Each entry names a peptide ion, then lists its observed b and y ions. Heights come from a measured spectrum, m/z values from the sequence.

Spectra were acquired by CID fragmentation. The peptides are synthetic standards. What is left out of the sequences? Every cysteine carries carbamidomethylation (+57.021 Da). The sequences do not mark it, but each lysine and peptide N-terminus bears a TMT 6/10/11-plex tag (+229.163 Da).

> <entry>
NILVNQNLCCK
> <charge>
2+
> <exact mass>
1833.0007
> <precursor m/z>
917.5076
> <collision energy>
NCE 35
- 344.213	330 b1
- 376.276	240 y1
- 457.297	430 b2
- 526.265	30 y6++
- 536.306	190 y2
- 570.381	779 b3
- 632.821	10 y8++
- 669.450	609 b4
- 689.363	40 y9++
- 696.337	330 y3
- 745.905	140 y10++
- 783.493	280 b5
- 809.421	240 y4
- 911.551	50 b6
- 923.464	80 y5
- 1025.594	180 b7
- 1051.523	200 y6
- 1138.678	190 b8
- 1165.566	999 y7
- 1264.634	589 y8
- 1298.709	130 b9
- 1377.718	470 y9
- 1458.740	100 b10
- 1490.802	230 y10

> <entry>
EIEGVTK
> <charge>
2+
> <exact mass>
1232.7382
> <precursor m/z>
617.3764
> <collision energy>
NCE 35
- 359.213	789 b1
- 376.276	490 y1
- 438.274	10 y6++
- 472.297	460 b2
- 477.323	639 y2
- 576.392	170 y3
- 601.339	989 b3
- 633.413	999 y4
- 658.361	270 b4
- 757.429	400 b5
- 762.456	689 y5
- 858.477	190 b6
- 875.540	769 y6

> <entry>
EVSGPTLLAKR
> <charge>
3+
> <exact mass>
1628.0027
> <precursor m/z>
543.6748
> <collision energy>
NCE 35
- 175.119	184 y1
- 266.692	31 y2++
- 302.211	31 y3++
- 359.213	353 b1
- 415.295	77 y5++
- 458.281	230 b2
- 465.819	46 y6++
- 514.345	200 y7++
- 532.377	154 y2
- 545.313	15 b3
- 586.372	815 y9++
- 602.335	261 b4
- 603.414	138 y3
- 635.906	999 y10++
- 699.387	200 b5
- 716.498	138 y4
- 727.953	938 b10++
- 800.435	246 b6
- 829.582	31 y5
- 913.519	200 b7
- 930.630	31 y6
- 1026.603	46 b8
- 1027.682	61 y7
- 1084.704	31 y8
- 1097.640	31 b9
- 1171.736	15 y9

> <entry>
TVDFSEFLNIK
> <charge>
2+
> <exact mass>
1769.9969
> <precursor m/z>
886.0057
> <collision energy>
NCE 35
- 331.218	120 b1
- 376.276	290 y1
- 430.286	110 b2
- 489.360	150 y2
- 545.313	999 b3
- 603.403	270 y3
- 613.853	10 y8++
- 692.382	150 b4
- 716.487	190 y4
- 779.414	120 b5
- 863.555	420 y5
- 908.456	260 b6
- 992.598	120 y6
- 1055.525	230 b7
- 1079.630	230 y7
- 1168.609	180 b8
- 1226.698	749 y8
- 1282.652	210 b9
- 1341.725	200 y9
- 1395.736	170 b10
- 1440.794	100 y10